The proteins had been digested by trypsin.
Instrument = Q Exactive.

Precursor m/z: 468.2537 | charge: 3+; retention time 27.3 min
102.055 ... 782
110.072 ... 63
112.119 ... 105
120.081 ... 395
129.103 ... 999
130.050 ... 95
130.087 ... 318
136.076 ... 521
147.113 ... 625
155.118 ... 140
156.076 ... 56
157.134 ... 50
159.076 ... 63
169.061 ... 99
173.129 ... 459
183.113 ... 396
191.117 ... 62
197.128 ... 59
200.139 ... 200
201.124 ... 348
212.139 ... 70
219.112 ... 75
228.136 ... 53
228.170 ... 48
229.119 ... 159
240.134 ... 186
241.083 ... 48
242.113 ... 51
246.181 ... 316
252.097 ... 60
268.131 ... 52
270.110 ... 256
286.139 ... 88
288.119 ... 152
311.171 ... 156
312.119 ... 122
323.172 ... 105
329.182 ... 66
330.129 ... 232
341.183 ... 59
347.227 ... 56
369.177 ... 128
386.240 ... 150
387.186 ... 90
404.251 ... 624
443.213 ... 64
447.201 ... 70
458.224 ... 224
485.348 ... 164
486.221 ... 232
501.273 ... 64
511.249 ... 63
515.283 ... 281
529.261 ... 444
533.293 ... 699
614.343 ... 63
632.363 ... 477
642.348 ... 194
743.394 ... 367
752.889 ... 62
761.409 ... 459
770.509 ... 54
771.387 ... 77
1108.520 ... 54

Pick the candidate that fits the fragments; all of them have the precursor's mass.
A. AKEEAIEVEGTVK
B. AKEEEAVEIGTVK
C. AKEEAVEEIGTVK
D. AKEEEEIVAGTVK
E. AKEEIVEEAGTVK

A, i.e. AKEEAIEVEGTVK.

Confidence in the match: confident
Marked peaks:
147.113	y1
246.181	y2
347.227	y3
404.251	y4
533.293	y5
632.363	y6
761.409	y7
200.139	b2
329.182	b3
458.224	b4
529.261	b5
642.348	b6
771.387	b7
129.103	y1-H2O
130.087	y1-NH3
228.170	y2-H2O
386.240	y4-H2O
515.283	y5-H2O
743.394	y7-H2O
183.113	b2-NH3
311.171	b3-H2O
511.249	b5-H2O
159.076	int(GT)
173.129	int(TV-CO)
201.124	int(TV)
229.119	int(EV)
268.131	int(VEG-H2O)
270.110	int(EGT-H2O)
286.139	int(VEG)
288.119	int(EGT)
312.119	int(EEA-H2O)
330.129	int(EEA)
369.177	int(KEE-H2O)
387.186	int(KEE)
443.213	int(EEAI)
102.055	imm E